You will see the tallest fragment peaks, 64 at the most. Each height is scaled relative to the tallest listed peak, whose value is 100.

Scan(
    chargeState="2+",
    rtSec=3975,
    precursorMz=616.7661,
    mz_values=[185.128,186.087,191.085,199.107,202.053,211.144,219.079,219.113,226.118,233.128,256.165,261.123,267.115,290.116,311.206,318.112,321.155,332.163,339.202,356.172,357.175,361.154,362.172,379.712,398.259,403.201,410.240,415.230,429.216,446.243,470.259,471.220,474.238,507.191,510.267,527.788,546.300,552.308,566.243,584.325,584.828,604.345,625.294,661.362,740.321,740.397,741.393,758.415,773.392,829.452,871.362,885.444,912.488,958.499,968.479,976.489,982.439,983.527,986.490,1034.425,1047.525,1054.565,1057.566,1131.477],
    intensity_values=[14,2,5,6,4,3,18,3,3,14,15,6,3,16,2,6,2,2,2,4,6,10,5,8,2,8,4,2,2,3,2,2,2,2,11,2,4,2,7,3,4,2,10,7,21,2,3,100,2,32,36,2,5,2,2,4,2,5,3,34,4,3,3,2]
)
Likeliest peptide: TPYMDDATYR
Reliability: 99%
Modifications: none; Chemical formula: C53H77N13O19S; Monoisotopic mass: 1231.5179 Da; Explained intensity: 27%; Cleavages seen: 6 of 9; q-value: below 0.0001; Organism: Chlorobaculum tepidum; Neutral mass: 1231.518 Da
Ions assigned: 871.362: y7 | 1034.425: y8 | 740.321: y6 | 510.267: y4 | 625.294: y5 | 566.243: y9²⁺ | 199.107: b2 | 362.172: b3 | 1131.477: y9 | 321.155: y2-NH3 | 507.191: PYMD internal
Further peaks fit a co-eluting peptide: IAAM[+15.9949]APGSSAAIR [z=2] - 185.128: b2 | 256.165: b3 | 403.201: b4 | 474.238: b5 | 604.345: y6 | 661.362: y7 | 758.415: y8 | 829.452: y9 | 976.489: y10 | 1047.525: y11

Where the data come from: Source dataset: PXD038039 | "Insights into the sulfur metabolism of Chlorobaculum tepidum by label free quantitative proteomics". The sample derives from Chlorobaculum tepidum TLS. Experimental condition: material: whole cell lysate; time: 40 hours post incubation. Digestion enzyme: trypsin. For these spectra the fragmentation method was HCD.